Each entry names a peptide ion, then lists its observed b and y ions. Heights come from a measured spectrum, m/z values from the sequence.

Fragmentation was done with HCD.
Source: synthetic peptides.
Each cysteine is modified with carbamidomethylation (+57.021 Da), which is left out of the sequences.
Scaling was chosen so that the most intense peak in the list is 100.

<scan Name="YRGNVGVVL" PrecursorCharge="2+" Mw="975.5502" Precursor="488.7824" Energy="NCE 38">
<mzs>132.102 231.170 320.172 324.167 377.193 491.236 590.305 647.326 746.394 845.463</mzs>
<intensities>21 27 4 2 1 10 5 100 81 8</intensities>
<ion>"y1" "y2" "b2" "b6²⁺" "b3" "b4" "b5" "b6" "b7" "b8"</ion>
</scan>

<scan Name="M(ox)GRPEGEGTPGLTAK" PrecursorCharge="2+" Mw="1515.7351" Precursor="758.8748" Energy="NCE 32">
<mzs>147.113 218.150 319.198 361.165 432.282 466.201 489.303 543.238 586.356 587.261 599.780 650.304 685.822 744.425 773.325 830.346 930.489 931.394 1085.468 1156.584 1198.552 1299.600 1370.637</mzs>
<intensities>53 46 69 16 8 9 5 24 80 11 12 15 5 14 13 9 18 100 36 19 39 17 23</intensities>
<ion>"y1" "y2" "y3" "b3" "y4" "b9²⁺" "y5" "b11²⁺" "y6" "b5" "b12²⁺" "b13²⁺" "b14²⁺" "y8" "b7" "b8" "y10" "b9" "b11" "y12" "b12" "b13" "b14"</ion>
</scan>

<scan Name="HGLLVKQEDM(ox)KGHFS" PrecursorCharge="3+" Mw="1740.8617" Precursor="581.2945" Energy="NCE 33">
<mzs>195.088 253.118 308.172 388.742 390.177 421.256 447.199 453.264 510.777 520.324 547.732 575.294 611.780 648.419 661.314 676.853 717.856 722.329 745.383 774.398 802.909 837.356 966.399 1094.457</mzs>
<intensities>92 54 54 31 15 77 15 15 38 100 8 62 15 31 8 15 15 15 15 15 31 15 15 8</intensities>
<ion>"b2" "y2" "b3" "b7²⁺" "y3" "b4" "y4" "b8²⁺" "b9²⁺" "b5" "y9²⁺" "y5" "y10²⁺" "b6" "y11²⁺" "b12²⁺" "y12²⁺" "y6" "b13²⁺" "y13²⁺" "y14²⁺" "y7" "y8" "y9"</ion>
</scan>

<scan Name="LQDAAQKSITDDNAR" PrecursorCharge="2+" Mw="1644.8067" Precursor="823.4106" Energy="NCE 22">
<mzs>175.119 242.150 357.177 360.199 475.226 499.251 627.310 645.326 691.301 702.839 755.405 804.385 891.417 955.521 1147.570 1171.595 1218.607 1286.622 1404.671</mzs>
<intensities>14 20 20 63 66 21 24 88 36 55 21 26 100 19 30 48 32 42 17</intensities>
<ion>"y1" "b2" "b3" "y3" "y4" "b5" "b6" "y12²⁺" "y6" "y13²⁺" "b7" "y7" "y8" "b9" "y10" "b11" "y11" "b12" "y13"</ion>
</scan>

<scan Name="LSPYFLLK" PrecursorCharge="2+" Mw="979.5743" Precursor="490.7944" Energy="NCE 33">
<mzs>147.113 201.123 260.197 373.281 390.736 434.252 520.349 608.308 683.413 721.392 780.465 867.497</mzs>
<intensities>18 30 16 15 100 4 37 5 44 2 69 14</intensities>
<ion>"y1" "b2" "y2" "y3" "y6²⁺" "y7²⁺" "y4" "b5" "y5" "b6" "y6" "y7"</ion>
</scan>

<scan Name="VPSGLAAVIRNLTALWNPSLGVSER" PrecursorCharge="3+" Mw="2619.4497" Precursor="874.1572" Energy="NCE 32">
<mzs>175.119 197.128 284.160 341.182 391.194 422.730 454.266 525.303 539.822 547.283 596.340 646.888 660.367 682.406 738.948 747.400 831.988 844.452 889.010 906.989 958.495 963.531 1013.066 1048.584 1066.105 1078.637 1084.103 1115.639 1140.645 1144.575 1169.156 1191.721 1212.672 1257.659 1261.198 1328.696 1363.806 1429.743 1476.890 1656.870 1777.012</mzs>
<intensities>17 15 5 6 7 20 8 5 4 20 9 4 14 12 4 15 6 100 3 4 48 8 11 22 3 2 35 2 6 27 12 3 40 8 13 4 7 4 11 2 2</intensities>
<ion>"y1" "b2" "b3" "b4" "y3" "y8²⁺" "b5" "b6" "b11²⁺" "y5" "b7" "b13²⁺" "y6" "b14²⁺" "b15²⁺" "y7" "b16²⁺" "y8" "b17²⁺" "y16²⁺" "y9" "y17²⁺" "y18²⁺" "y19²⁺" "b21²⁺" "b11" "y20²⁺" "b22²⁺" "y21²⁺" "y10" "y22²⁺" "b12" "y23²⁺" "y11" "y24²⁺" "y12" "b14" "y13" "b15" "y15" "b17"</ion>
</scan>

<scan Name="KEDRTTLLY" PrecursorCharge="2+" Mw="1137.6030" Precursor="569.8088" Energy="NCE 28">
<mzs>182.081 295.165 366.188 373.172 422.730 479.272 529.273 731.368 766.446 844.452 881.473 957.536 1010.515</mzs>
<intensities>31 31 4 3 47 100 1 5 4 45 11 23 19</intensities>
<ion>"y1" "y2" "b6²⁺" "b3" "b7²⁺" "b8²⁺" "b4" "b6" "y6" "b7" "y7" "b8" "y8"</ion>
</scan>

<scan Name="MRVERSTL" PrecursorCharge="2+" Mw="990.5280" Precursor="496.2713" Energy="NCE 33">
<mzs>132.102 233.150 288.149 320.182 336.684 380.200 387.217 430.724 476.283 516.260 605.325 704.394</mzs>
<intensities>30 21 25 2 52 21 7 29 24 31 31 100</intensities>
<ion>"y1" "y2" "b2" "y3" "b5²⁺" "b6²⁺" "b3" "b7²⁺" "y4" "b4" "y5" "y6"</ion>
</scan>

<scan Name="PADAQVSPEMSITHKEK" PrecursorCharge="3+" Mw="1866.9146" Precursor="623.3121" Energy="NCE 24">
<mzs>147.113 169.097 276.155 284.124 321.682 355.161 404.250 421.740 483.220 487.260 541.309 582.288 600.308 642.357 643.824 669.320 693.358 755.441 757.388 792.906 796.891 842.473 850.420 861.412 885.938 895.416 973.514 1026.456 1113.488 1199.609 1286.641</mzs>
<intensities>14 28 4 25 5 17 6 4 31 16 10 39 60 27 42 18 45 12 23 31 9 19 100 19 59 20 14 5 5 26 9</intensities>
<ion>"y1" "b2" "y2" "b3" "y5²⁺" "b4" "y3" "y7²⁺" "b5" "y8²⁺" "y4" "b6" "y10²⁺" "y5" "y11²⁺" "b7" "y12²⁺" "y6" "y13²⁺" "y14²⁺" "b15²⁺" "y7" "y15²⁺" "b16²⁺" "y16²⁺" "b9" "y8" "b10" "b11" "y10" "y11"</ion>
</scan>

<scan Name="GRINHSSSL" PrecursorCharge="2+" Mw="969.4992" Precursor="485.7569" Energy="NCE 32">
<mzs>110.071 132.102 214.130 219.134 289.662 306.166 327.214 333.178 376.694 393.198 420.210 441.257 530.257 578.316 644.300 665.348 752.380 757.384 839.412</mzs>
<intensities>18 14 7 43 100 6 3 93 36 7 22 38 5 67 2 22 11 2 8</intensities>
<ion>"imm(H)" "y1" "b2" "y2" "b5²⁺" "y3" "b3" "b6²⁺" "b7²⁺" "y4" "b8²⁺" "b4" "y5" "b5" "y6" "b6" "b7" "y7" "b8"</ion>
</scan>

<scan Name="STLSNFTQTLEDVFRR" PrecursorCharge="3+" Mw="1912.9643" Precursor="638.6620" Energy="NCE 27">
<mzs>175.119 189.087 302.171 389.203 518.283 577.357 582.312 632.836 706.370 763.392 806.908 863.450 913.973</mzs>
<intensities>1 15 2 2 1 3 2 20 18 34 100 64 2</intensities>
<ion>"y1" "b2" "b3" "b4" "y8²⁺" "y4" "y9²⁺" "y10²⁺" "y11²⁺" "y12²⁺" "y13²⁺" "y14²⁺" "y15²⁺"</ion>
</scan>

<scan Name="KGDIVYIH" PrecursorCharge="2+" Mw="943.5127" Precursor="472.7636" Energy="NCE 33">
<mzs>156.077 186.124 269.161 301.151 414.235 432.224 513.303 531.293 644.377 676.366 789.451 816.425</mzs>
<intensities>100 2 16 7 4 8 5 4 1 6 3 4</intensities>
<ion>"y1" "b2" "y2" "b3" "b4" "y3" "b5" "y4" "y5" "b6" "b7" "y7"</ion>
</scan>